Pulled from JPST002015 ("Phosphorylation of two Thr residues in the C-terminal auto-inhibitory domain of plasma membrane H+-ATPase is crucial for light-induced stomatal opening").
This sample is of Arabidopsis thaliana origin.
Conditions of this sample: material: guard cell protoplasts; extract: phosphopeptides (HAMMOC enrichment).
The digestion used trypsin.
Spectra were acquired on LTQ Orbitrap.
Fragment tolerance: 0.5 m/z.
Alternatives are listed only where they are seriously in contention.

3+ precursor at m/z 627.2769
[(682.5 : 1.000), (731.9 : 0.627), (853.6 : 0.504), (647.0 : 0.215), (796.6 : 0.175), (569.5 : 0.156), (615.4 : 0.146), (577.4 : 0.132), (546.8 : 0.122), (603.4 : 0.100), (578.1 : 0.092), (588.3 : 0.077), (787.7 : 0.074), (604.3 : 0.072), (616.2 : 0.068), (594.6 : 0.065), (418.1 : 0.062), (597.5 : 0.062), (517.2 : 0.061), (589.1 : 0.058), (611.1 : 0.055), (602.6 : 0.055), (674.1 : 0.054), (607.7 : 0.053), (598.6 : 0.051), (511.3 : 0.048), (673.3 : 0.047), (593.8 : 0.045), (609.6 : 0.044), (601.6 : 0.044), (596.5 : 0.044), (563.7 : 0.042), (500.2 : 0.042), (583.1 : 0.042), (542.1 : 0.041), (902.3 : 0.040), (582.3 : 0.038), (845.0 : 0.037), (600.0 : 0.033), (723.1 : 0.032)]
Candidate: SSNEVASLANHASNSS[+79.9663]PK (75%); or SSNEVASLANHASNS[+79.9663]SPK (15%); or SSNEVASLANHAS[+79.9663]NSSPK (5%)
Neutral mass: 1878.809 Da
Explained peaks, assuming the first:
m/z 418.1: b4
m/z 500.2: b5-NH3
m/z 511.3: y9++
m/z 517.2: b5
m/z 546.8: y10++ or b11-H2O++
m/z 569.5: y16+++
m/z 588.3: b6
m/z 603.4: y11++
m/z 647.0: y12++
m/z 682.5: y13++
m/z 731.9: y14++
m/z 796.6: y15++
m/z 853.6: y16++